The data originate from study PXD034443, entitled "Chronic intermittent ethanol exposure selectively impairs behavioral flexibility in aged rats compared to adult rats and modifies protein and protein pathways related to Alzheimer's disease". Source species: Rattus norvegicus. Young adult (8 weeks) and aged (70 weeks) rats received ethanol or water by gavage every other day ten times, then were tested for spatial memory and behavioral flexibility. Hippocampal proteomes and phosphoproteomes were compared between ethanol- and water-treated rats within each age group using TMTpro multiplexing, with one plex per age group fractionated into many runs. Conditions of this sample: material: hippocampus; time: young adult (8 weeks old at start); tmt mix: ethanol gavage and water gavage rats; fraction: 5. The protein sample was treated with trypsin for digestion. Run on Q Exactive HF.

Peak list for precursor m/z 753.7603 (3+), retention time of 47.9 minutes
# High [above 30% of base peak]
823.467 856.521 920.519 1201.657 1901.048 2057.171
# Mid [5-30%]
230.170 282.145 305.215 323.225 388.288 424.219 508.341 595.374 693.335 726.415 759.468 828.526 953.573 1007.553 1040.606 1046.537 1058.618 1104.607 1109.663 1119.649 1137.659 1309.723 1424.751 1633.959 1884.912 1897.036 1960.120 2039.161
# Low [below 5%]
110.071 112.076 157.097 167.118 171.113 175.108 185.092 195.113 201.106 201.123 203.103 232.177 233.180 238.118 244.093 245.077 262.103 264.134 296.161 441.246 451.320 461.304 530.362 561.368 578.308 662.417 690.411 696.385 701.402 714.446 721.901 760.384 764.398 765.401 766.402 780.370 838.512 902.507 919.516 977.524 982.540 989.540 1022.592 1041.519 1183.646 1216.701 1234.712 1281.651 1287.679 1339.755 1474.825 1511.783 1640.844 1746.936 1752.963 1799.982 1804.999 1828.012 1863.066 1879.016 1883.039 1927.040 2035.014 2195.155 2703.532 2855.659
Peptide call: TTPPTQK[TMTpro]PPSPPMSGK[TMTpro] (prob. 99%)
Modifications: a TMTpro tag on K7 and a TMTpro tag on K16
Molecular formula: C88[13C]14H169N21[15N]4O29S
Theoretical neutral mass: 2258.2590 Da
Protein: Thyroid hormone responsive protein (Abi2, O35823)
Taxon: Rattus norvegicus
Measured neutral mass: 2258.259 Da
Matched peaks: 451.32 y1; 508.34 y2; 595.37 y3; 726.42 y4; 823.47 y5; 920.52 y6; 1007.55 y7; 1104.61 y8; 1201.66 y9; 1633.96 y10; 1863.07 y12; 1960.12 y13; 2057.17 y14; 203.10 b2; 1058.62 b7; 1339.76 b10; 902.51 y6-H2O; 989.54 y7-H2O; 1183.65 y9-H2O; 2039.16 y14-H2O; 185.09 b2-H2O; 282.15 b3-H2O; 1040.61 b7-H2O; 1137.66 b8-H2O; 1234.71 b9-H2O; 175.11 a2; 167.12 PP-CO internal; 195.11 PP internal; 296.16 TPP internal; 424.22 PPTQ internal; 530.36 K[TMTpro]P internal; 561.37 QK[TMTpro] internal; 662.42 TQK[TMTpro] internal; 714.45 K[TMTpro]PPS internal; 759.47 PTQK[TMTpro] internal; 856.52 PPTQK[TMTpro] internal; 953.57 PPTQK[TMTpro]P internal; 305.22 tag ion